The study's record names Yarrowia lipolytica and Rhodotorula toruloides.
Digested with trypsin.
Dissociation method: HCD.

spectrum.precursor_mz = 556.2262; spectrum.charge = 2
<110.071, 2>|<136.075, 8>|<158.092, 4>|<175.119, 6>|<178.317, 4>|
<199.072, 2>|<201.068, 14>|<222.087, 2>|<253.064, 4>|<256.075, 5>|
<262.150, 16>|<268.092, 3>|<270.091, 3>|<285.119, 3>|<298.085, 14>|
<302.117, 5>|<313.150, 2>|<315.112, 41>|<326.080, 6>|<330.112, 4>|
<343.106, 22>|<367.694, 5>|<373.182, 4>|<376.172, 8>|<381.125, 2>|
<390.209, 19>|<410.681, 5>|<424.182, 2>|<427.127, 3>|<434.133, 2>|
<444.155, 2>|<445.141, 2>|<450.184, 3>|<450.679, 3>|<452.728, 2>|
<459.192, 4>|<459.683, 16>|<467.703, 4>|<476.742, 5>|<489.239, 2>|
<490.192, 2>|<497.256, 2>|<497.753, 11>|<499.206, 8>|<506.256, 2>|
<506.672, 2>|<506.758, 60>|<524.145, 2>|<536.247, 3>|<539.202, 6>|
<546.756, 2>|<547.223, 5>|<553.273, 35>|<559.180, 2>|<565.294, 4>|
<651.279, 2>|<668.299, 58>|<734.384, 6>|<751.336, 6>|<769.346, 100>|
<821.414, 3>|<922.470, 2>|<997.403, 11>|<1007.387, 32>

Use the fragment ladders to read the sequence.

With m/z 556.2262 and charge 2+, the precursor has a neutral mass of 1110.438 Da.

y series, read from the C-terminus, beginning at water plus a proton (19.018):
y1 175.119: +156.101 = R
y2 262.150: +87.031 = S
y3 390.209: +128.059 = Q
y4 553.273: +163.064 = Y
y5 668.299: +115.026 = D
y6 769.346: +101.047 = T
y7 997.403: +228.057 = C(+125.05)
End of the y ladder to MH+: 114.04 = N

b ladder as read from the N-terminus, with a proton (1.007) as the base:
b2 343.106: +342.099 = a gap (could be C(+125.05) + N, in either order)
b3 444.155: +101.049 = T
b4 559.180: +115.025 = D

The matching sequence is NC(nem)TDYQSR, which has a calculated mass of 1110.440 Da.

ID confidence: secure, 99%
Peak annotations: y1 (175.119), y2 (262.150), y3 (390.209), y4 (553.273), y5 (668.299), y6 (769.346), y7 (997.403), y7++ (499.206), b2 (343.106), b3 (444.155), b4 (559.180), y1-NH3 (158.092), y3-NH3 (373.182), y4-NH3 (536.247), y5-NH3 (651.279), y6-H2O (751.336), y6-H2O++ (376.172), b2-NH3 (326.080), b3-NH3 (427.127), a2 (315.112), p-H2O++ (547.223), internal C(nem)T-CO (302.117), internal C(nem)T (330.112), internal C(nem)TD (445.141), imm Y (136.075)